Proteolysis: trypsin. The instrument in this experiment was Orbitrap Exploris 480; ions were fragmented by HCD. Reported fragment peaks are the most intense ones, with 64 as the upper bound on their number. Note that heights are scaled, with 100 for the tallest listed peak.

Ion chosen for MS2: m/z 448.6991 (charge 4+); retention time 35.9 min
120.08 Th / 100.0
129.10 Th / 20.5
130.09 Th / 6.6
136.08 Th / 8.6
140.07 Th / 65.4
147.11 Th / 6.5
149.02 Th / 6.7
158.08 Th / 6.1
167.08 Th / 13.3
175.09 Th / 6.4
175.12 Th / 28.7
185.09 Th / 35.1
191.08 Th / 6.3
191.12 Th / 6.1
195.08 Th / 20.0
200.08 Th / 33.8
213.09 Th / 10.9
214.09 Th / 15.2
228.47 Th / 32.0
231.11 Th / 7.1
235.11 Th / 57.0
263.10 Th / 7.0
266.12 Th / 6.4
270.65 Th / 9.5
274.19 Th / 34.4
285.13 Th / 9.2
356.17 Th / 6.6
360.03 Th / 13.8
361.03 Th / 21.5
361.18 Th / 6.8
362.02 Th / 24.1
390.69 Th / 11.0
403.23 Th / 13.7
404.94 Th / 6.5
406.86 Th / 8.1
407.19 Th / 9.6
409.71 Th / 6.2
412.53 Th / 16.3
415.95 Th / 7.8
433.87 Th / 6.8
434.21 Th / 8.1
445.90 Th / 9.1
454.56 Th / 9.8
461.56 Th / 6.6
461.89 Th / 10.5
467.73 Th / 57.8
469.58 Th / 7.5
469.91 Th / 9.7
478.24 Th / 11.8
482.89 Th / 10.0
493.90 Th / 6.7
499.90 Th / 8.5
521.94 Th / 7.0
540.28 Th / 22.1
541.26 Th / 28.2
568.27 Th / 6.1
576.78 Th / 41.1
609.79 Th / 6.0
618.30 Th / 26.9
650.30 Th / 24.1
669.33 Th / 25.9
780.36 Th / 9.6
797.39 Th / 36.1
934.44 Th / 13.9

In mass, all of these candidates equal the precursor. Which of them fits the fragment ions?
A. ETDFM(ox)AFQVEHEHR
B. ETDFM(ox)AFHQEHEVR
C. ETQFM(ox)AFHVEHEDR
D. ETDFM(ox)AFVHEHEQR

B (ETDFM(ox)AFHQEHEVR). Ion matches (b and y): 9 for A, 15 for B, 1 for C and 9 for D.

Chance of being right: 0.99
Labelled peaks:
120.08  imm(F)
175.12  y1
213.09  b2-H2O
235.11  int DF-CO
263.10  int DF
266.12  int HQ
270.65  y4²⁺
274.19  y2
285.13  int FH
356.17  int AFH
361.18  y8³⁺
390.69  y6-NH3²⁺
403.23  y3
433.87  y10³⁺
467.73  y7²⁺
482.89  y11³⁺
540.28  y4
541.26  y8²⁺
568.27  y9-NH3²⁺
576.78  y9²⁺
618.30  y10-CH4SO²⁺
650.30  y10²⁺
669.33  y5
780.36  y6-NH3
797.39  y6
934.44  y7